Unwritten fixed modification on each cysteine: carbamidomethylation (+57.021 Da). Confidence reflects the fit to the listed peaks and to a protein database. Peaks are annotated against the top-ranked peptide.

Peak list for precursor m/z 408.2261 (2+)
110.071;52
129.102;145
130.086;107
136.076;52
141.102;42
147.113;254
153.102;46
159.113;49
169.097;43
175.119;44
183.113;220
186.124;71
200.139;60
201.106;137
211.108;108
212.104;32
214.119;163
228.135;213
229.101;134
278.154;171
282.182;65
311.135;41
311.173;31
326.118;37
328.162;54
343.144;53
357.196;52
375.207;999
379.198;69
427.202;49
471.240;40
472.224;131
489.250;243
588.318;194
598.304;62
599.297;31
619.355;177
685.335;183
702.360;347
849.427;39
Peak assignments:
y_1-H2O 129.102
y_1-NH3 130.086
y_1 147.113
int NV-CO 186.124
a_2 200.139
int PM-CO 201.106
b_2-NH3 211.108
int NP 212.104
int NV 214.119
b_2 228.135
int PM 229.101
y_2 278.154
int VNP 311.173
int NVN 328.162
int NPM 343.144
y_3-H2O 357.196
y_3 375.207
y_4-H2O 471.240
y_4-NH3 472.224
y_4 489.250
y_5 588.318
y_6-NH3 685.335
y_6 702.360
Peptide: LNVNPMK, very strong, 99%
Modified residues: none; Chemical formula: C35H62N10O10S; Precursor mass error: +0.7 ppm; Protein match: Malate dehydrogenase (g.23219, A0A1B6G9E7); Observed mass: 814.438 Da

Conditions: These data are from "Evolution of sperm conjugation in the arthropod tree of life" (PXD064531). Sample details: organism: Cuerna striata; material: spermatostyles (pooled from several males); extract: SDS-PAGE gel slice, in-gel tryptic digest; fraction: gel slice 4. The digesting enzyme was trypsin. Mass spectrometer used: Orbitrap Fusion Lumos.